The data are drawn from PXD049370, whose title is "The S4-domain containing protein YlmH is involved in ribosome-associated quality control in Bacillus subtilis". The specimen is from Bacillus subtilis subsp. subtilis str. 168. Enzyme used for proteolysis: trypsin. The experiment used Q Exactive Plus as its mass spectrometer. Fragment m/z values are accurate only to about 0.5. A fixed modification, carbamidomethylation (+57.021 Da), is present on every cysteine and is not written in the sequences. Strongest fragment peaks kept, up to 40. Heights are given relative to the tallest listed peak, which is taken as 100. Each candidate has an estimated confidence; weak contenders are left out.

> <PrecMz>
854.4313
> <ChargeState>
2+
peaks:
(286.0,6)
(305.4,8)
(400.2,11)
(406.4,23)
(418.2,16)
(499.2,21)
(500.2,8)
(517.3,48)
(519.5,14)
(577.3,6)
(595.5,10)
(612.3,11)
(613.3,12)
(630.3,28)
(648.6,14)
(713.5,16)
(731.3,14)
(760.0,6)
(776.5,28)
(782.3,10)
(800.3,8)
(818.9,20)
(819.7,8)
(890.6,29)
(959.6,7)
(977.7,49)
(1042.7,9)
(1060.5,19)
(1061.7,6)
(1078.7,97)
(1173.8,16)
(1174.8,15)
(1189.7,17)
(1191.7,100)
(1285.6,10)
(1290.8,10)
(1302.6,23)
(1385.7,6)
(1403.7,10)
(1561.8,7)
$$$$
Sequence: [+42.0106]-FNNVLTSNGAEITGTK (strong)
Mods: acetylation on the N-terminus | Calculated monoisotopic mass: 1706.8475 Da | Error: +0.3 ppm | Bonds covered: 12 of 15 | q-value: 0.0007 | Protein: Small ribosomal subunit protein bS6 (rpsF, P21468) | Observed mass: 1706.848 Da | Residues the ladder does not order: G9-A10, G14-T15
Explained peaks:
ion	m/z
b2-H2O	286.0
y3	305.4
b3-H2O	400.2
y4	406.4
b3	418.2
b4-H2O	499.2
b4	517.3
y5	519.5
b5-H2O	612.3
b5-NH3	613.3
b5	630.3
y6	648.6
b6-H2O	713.5
b6	731.3
y15 2+	760.0
y8	776.5
b7-H2O	800.3
y9	890.6
y10-H2O	959.6
y10	977.7
b10-H2O	1042.7
b10	1060.5
y11	1078.7
b11	1189.7
y12	1191.7
b12-NH3	1285.6
y13	1290.8
b12	1302.6
b13-H2O	1385.7
b13	1403.7
b15	1561.8